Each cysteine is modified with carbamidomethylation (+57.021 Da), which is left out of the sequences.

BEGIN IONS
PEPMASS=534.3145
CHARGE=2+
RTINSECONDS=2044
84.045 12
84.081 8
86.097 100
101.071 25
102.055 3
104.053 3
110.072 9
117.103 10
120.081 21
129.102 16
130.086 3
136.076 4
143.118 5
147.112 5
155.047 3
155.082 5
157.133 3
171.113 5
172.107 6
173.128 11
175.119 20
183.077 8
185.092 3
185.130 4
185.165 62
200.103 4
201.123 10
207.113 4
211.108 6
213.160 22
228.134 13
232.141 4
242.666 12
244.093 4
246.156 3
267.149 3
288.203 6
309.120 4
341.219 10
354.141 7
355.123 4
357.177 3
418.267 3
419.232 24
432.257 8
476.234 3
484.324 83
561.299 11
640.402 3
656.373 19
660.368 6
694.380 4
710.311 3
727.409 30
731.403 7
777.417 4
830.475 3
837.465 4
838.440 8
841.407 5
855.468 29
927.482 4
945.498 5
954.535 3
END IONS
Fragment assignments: [(175.119, "y1 +R"), (288.203, "y2 +L"), (484.324, "y4 +PV"), (656.373, "y6 +GD"), (727.409, "y7 +A"), (855.468, "y8 +Q"), (954.535, "y9 +V"), (213.160, "b2 +IV"), (341.219, "b3 +Q"), (837.465, "y8-H2O"), (838.440, "y8-NH3"), (419.232, "y8-H2O^2+"), (185.165, "a2"), (172.107, "int(QA-CO)"), (200.103, "int(QA)"), (228.134, "int(VQ)"), (244.093, "int(AGD)"), (84.045, "imm(Q-NH3)"), (86.097, "imm(L/I)"), (101.071, "imm(Q)")]
Ranked matches:
- IVQAGDPVLR - 99%
Mass error: +0.9 ppm | Intensity explained: 65% | Cleavages seen: 7 of 9 | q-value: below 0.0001 | Source protein: Peptide deformylase (def, Q1D6Y1) | Protein positions: 5-14 | Precursor neutral mass: 1066.614 Da | Residues whose order the peaks leave open: G5-D6, P7-V8

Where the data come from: Sample from Myxococcus xanthus DK 1622. Sample details: strain: DK1622 derivative. The digest was prepared with trypsin. MS/MS acquired on Q Exactive.